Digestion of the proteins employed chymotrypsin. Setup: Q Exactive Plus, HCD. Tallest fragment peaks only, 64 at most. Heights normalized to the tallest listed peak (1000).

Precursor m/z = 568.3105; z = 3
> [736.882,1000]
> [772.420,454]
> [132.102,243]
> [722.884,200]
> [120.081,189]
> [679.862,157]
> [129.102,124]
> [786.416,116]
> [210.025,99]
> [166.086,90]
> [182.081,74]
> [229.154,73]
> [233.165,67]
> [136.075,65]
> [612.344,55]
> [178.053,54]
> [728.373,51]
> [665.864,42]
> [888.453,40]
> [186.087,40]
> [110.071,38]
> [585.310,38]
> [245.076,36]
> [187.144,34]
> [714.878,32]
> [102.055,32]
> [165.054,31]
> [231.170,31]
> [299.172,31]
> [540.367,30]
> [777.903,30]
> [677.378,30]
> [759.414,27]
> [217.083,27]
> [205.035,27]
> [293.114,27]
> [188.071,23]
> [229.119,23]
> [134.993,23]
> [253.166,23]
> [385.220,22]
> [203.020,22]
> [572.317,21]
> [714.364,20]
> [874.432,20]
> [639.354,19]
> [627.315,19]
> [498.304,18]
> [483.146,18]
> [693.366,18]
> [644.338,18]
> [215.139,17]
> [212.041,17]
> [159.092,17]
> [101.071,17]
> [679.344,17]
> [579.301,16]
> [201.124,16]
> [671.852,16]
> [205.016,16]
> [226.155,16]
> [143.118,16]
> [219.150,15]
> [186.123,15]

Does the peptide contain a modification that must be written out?
The answer is no.

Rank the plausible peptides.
{"IRDLNFEVRSGANVL": "99%"}

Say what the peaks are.
736.882 b13++, 132.102 y1, 120.081 imm(F), 679.862 b12++, 786.416 b14++, 612.344 b5, 728.373 b13-NH3++, 888.453 b7, 186.087 AN internal, 102.055 imm(E), 231.170 y2, 777.903 b14-NH3++, 759.414 b6, 229.119 DL internal, 253.166 b2-NH3, 385.220 b3, 572.317 b9++, 498.304 b4, 644.338 b11++, 201.124 DL-CO internal